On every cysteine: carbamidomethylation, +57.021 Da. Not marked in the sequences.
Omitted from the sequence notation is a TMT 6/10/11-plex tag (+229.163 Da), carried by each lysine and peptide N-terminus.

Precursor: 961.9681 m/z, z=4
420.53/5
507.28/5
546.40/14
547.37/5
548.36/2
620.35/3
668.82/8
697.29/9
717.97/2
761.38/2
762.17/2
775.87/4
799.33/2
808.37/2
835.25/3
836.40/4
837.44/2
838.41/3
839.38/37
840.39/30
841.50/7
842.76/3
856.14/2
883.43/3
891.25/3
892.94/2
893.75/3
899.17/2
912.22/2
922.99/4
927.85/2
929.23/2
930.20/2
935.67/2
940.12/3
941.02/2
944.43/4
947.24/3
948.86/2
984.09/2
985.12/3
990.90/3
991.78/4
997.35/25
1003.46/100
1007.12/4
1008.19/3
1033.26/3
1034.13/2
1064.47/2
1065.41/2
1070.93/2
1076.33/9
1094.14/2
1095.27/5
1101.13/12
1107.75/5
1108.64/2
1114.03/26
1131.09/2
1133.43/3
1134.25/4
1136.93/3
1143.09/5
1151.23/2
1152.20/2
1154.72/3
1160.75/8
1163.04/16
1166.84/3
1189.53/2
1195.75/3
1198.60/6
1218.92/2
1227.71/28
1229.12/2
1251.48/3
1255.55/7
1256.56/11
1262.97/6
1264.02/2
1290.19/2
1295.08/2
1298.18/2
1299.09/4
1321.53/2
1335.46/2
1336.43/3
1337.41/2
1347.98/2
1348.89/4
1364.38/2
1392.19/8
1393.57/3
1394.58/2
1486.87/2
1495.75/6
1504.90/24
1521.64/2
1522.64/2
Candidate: TSQPPVPQGEAEEDSQGKEGPSGSGDSQLSASSR
Posterior probability: 99%
Not ruled out: -
Mods: only the fixed ones
Molecular formula: C151[13C]8H256N44[15N]2O64
Precursor mass error: +0.8 ppm
Share of listed intensity explained: 17%
Backbone bonds with an ion: 9 of 33
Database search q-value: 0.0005
From protein: General transcription factor 3C polypeptide 1 (GTF3C1, Q12789)
Residues: 725-758
Organism: Homo sapiens
Ion assignments: y5+ 507.28, y6+ +L 620.35, y15++ 697.29, y17++ +KE 940.12, y20++ +SQG 1076.33, b3+ +TSQ 546.40, b6+ +PPV 839.38, b8+ +PQ 1064.47, b18++ 1163.04, b3+ iso1 547.37, b8+ iso1 1065.41

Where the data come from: The specimen is from Homo sapiens. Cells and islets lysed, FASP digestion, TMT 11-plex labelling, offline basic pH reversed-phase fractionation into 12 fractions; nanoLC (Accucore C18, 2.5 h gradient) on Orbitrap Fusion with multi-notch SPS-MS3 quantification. Sample conditions: run type: fraction series; material: hiPSC-derived pancreatic endocrine cells and adult pancreatic islets (mixed in TMT pool); extract: basic pH reversed-phase peptide fraction. Digestion was done with trypsin. Setup: Orbitrap Fusion, CID. The fragment scans are low resolution (about ±0.5 m/z).